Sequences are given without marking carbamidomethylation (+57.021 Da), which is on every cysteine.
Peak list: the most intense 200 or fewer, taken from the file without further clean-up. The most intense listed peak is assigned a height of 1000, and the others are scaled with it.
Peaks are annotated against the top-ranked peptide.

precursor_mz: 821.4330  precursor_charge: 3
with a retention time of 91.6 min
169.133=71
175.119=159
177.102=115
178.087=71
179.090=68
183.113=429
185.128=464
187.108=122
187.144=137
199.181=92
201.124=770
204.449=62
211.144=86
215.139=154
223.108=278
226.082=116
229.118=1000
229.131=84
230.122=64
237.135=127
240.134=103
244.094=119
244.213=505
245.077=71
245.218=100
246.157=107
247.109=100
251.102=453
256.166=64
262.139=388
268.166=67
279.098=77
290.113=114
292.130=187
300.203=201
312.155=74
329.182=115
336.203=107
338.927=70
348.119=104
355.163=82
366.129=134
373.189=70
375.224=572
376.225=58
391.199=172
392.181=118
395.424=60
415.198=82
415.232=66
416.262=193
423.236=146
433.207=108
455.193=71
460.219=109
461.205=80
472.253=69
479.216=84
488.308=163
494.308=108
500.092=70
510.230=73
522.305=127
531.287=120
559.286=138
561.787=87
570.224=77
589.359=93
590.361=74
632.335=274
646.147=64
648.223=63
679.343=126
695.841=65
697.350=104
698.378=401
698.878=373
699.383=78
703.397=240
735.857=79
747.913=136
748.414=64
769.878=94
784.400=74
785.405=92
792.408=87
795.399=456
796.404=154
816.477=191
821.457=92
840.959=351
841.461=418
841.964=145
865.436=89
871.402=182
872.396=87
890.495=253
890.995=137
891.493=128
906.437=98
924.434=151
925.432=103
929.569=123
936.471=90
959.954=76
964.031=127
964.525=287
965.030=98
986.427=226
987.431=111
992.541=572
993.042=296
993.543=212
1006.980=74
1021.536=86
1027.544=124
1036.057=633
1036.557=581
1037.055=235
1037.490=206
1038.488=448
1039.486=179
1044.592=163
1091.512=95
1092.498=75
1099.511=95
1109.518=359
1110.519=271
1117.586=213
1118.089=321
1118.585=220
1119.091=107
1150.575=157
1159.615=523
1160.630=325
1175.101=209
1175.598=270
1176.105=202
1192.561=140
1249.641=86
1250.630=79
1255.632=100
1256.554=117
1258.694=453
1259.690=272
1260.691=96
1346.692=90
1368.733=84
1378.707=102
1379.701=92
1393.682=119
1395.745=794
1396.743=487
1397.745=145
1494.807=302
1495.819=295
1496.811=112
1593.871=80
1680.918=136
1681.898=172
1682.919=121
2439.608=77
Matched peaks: 262.139 (y2) | 375.224 (y3) | 488.308 (y4) | 589.359 (y5) | 703.397 (y6) | 816.477 (y7) | 929.569 (y8) | 1044.592 (y9) | 1159.615 (y10) | 1258.694 (y11) | 1395.745 (y12) | 698.378 (y12^2+) | 1494.807 (y13) | 747.913 (y13^2+) | 1593.871 (y14) | 1680.918 (y15) | 840.959 (y15^2+) | 890.495 (y16^2+) | 964.031 (y17^2+) | 992.541 (y18^2+) | 1036.057 (y19^2+) | 1117.586 (y20^2+) | 1175.101 (y21^2+) | 229.118 (b2) | 392.181 (b3) | 479.216 (b4) | 1027.544 (y19-NH3^2+) | 461.205 (b4-H2O) | 201.124 (a2) | 187.108 (internal VS) | 187.144 (internal TI-CO) | 215.139 (internal TI) | 223.108 (internal YS-CO) | 237.135 (internal VH) | 251.102 (internal YS) | 279.098 (internal DY) | 292.130 (internal SGF) | 329.182 (internal LNT) | 336.203 (internal VVH) | 348.119 (internal DYS-H2O) | 366.129 (internal DYS) | 391.199 (internal SGFV) | 423.236 (internal SVVH) | 455.193 (internal YSGF) | 230.122 (b2 isotope) | 376.225 (y3 isotope) | 590.361 (y5 isotope) | 698.878 (y12^2+ isotope) | 699.383 (y12^2+ 2nd isotope) | 748.414 (y13^2+ isotope) | 841.461 (y15^2+ isotope) | 841.964 (y15^2+ 2nd isotope) | 890.995 (y16^2+ isotope) | 891.493 (y16^2+ 2nd isotope) | 964.525 (y17^2+ isotope) | 965.030 (y17^2+ 2nd isotope) | 993.042 (y18^2+ isotope) | 993.543 (y18^2+ 2nd isotope) | 1036.557 (y19^2+ isotope) | 1037.055 (y19^2+ 2nd isotope) | 1118.089 (y20^2+ isotope) | 1118.585 (y20^2+ 2nd isotope) | 1119.091 (y20^2+ 3rd isotope) | 1175.598 (y21^2+ isotope) | 1176.105 (y21^2+ 2nd isotope) | 1259.690 (y11 isotope) | 1260.691 (y11 2nd isotope) | 1396.743 (y12 isotope) | 1397.745 (y12 2nd isotope) | 1495.819 (y13 isotope) | 1496.811 (y13 2nd isotope)
Ranked matches: {"LDYSGFVSVVHVDDILNTILDK": "confident"}
Calculated monoisotopic mass: 2461.2741 Da
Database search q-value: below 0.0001
From protein: Uncharacterized protein (EHI_023330, C4LUP4)
Location: 524-545
Species: Entamoeba histolytica
Apparently also in the isolation window: AIADTGLDVLVHATEAYVSVM[Oxidation]ANEYTDGLAR/4 at m/z 821.16, with 175.119 (y1) | 185.128 (b2) | 246.157 (y2) | 256.166 (b3) | 416.262 (y4) | 531.287 (y5) | 632.335 (y6) | 795.399 (y7) | 1038.488 (y9) | 1109.518 (y10) | 1256.554 (y11)

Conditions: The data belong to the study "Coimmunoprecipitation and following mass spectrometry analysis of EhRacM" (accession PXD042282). Sampled organism(s): Entamoeba histolytica HM-1:IMSS. Conditions of this sample: strain: HM-1:IMSS; material: trophozoites; genotype: empty vector (pEhEx-HA mock); treatment: DSP crosslinking; medium: BIS medium; extract: anti-HA co-immunoprecipitation eluate. The peptides result from digestion with trypsin. Instrument: Orbitrap Fusion Lumos.